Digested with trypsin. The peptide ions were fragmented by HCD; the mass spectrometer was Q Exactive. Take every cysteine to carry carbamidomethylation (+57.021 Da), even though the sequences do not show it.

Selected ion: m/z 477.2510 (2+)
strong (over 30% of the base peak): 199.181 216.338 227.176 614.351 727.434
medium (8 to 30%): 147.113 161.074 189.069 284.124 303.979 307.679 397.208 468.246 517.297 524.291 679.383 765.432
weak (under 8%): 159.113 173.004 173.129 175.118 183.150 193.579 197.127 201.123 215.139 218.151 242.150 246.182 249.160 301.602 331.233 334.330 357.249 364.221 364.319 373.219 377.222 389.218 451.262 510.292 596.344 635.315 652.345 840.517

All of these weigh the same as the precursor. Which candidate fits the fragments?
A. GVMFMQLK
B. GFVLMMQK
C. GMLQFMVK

C, GMLQFMVK.

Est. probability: 99%
Assignments: y_1 147.113, a_2 161.074, b_2 189.069, y_2 246.182, y_3 377.222, precursor-H2O(2+) 468.246, y_4 524.291, y_5-NH3 635.315, y_5 652.345, y_6 765.432